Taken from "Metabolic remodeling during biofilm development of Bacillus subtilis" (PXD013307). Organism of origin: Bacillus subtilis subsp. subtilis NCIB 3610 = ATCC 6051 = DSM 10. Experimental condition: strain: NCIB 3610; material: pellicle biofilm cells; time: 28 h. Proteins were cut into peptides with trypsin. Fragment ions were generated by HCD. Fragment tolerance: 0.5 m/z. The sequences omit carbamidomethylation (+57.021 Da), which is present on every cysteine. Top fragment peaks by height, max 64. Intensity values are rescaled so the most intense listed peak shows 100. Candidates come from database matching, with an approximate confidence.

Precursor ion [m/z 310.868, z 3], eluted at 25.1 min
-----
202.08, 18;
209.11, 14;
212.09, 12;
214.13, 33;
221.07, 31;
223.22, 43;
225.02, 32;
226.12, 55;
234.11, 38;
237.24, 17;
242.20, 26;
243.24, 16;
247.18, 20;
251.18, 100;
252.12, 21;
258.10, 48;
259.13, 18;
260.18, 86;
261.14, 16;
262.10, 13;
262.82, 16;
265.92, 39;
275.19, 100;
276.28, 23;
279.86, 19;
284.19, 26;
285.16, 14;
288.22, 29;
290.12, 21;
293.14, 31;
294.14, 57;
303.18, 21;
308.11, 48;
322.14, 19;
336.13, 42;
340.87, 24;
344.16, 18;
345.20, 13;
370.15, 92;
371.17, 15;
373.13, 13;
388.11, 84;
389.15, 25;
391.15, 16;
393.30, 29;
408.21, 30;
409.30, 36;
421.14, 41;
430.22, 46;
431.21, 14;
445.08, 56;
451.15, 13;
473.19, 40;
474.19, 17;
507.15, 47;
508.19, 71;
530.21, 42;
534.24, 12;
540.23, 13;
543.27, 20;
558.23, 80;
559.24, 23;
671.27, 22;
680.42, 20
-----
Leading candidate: LHHLGILK (0.99)
Modifications: none
Monoisotopic mass: 929.5811 Da
Cleavages seen: 6 of 7
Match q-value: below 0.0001
Source protein: Sporulation-killing factor biosynthesis protein SkfC (skfC, O31425)
Residues: 73-80
Species: Bacillus subtilis
Neutral mass: 929.582 Da
Order taken from the database: L7-K8
Annotated peaks:
260.18: y2 +LK
373.13: y3 +I
430.22: y4 +G
543.27: y5 +L
680.42: y6 +H
340.87: y6²⁺
409.30: y7²⁺ +H
388.11: b3 +LHH
558.23: b5 +LG
279.86: b5²⁺
671.27: b6 +I
336.13: b6²⁺
370.15: b3-H2O
540.23: b5-H2O
242.20: b4-H2O²⁺ or y2-H2O
251.18: b4²⁺ or b2
371.17: b3-H2O M+1
389.15: b3 M+1
431.21: y4 M+1
559.24: b5 M+1